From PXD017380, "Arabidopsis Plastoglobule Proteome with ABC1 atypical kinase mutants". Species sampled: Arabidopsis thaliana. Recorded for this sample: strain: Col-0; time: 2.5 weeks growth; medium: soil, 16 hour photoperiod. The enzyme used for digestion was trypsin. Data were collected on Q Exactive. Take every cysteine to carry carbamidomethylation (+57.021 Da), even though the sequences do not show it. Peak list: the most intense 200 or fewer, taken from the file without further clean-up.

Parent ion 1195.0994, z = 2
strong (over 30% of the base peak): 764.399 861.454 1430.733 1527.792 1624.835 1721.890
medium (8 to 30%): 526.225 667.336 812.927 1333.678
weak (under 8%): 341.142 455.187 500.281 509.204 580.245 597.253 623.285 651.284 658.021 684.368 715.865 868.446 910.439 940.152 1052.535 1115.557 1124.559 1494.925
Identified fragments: 1721.890 [y18] | 1527.792 [y16] | 861.454 [y18(2+)] | 1624.835 [y17] | 764.399 [y16(2+)] | 1430.733 [y15] | 1333.678 [y14] | 812.927 [y17(2+)] | 667.336 [y14(2+)] | 526.225 [int(PQDNA)] | 651.284 [b7-NH3] | 715.865 [y15(2+)] | 500.281 [y5] | 1052.535 [y11] | 455.187 [int(PQDN)] | 868.446 [y9] | 1115.557 [y23-NH3(2+)] | 684.368 [y7] | 580.245 [b6-NH3] | 597.253 [b6]
Candidates:
  AAPQDNAPPPPPPSPSPSPSPQGAK, 0.90
PTMs: none
Formula: C105H161N29O35
Error: +5.5 ppm
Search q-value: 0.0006
Specificity: one end was not made by the enzyme